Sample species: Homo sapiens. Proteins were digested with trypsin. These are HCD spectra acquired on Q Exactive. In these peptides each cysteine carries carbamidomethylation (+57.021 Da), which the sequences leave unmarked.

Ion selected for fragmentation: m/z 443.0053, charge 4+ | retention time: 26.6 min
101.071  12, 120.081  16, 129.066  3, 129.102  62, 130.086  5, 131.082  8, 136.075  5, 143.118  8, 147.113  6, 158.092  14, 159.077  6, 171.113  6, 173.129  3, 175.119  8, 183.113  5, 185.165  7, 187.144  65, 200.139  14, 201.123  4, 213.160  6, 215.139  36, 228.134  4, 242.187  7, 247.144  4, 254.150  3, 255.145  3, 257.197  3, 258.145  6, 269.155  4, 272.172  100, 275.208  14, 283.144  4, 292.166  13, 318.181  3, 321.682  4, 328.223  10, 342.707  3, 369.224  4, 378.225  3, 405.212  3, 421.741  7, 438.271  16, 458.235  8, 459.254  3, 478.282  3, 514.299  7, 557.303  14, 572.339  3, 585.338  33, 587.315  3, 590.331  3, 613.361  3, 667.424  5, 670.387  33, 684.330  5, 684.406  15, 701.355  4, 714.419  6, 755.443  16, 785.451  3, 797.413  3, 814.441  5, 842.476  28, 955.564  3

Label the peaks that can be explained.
[(147.113, "y1 +K"), (275.208, "y2 +K"), (438.271, "y3 +Y"), (585.338, "y4 +F"), (684.406, "y5 +V"), (342.707, "y5 2+"), (755.443, "y6 +A"), (378.225, "y6 2+"), (842.476, "y7 +S"), (421.741, "y7 2+"), (955.564, "y8 +I"), (478.282, "y8 2+"), (242.187, "b2 +IK"), (572.339, "b5 +TTQ"), (814.441, "b7 +QN"), (129.102, "y1-H2O"), (130.086, "y1-NH3"), (257.197, "y2-H2O"), (590.331, "y10-H2O 2+"), (797.413, "b7-NH3"), (258.145, "internal-SAV"), (318.181, "internal-AVF"), (405.212, "internal-SAVF"), (459.254, "internal-KTTQ"), (101.071, "Imm-Q"), (120.081, "Imm-F"), (136.075, "Imm-Y")]

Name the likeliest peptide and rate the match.
#1 IKTTQQNISAVFYKK - very high, 99%
Probably mixed in: TLLVADPR (2+), giving y1 175.119, b2 215.139, y2 272.172, b3 328.223, y4 458.235, y5 557.303, y6 670.387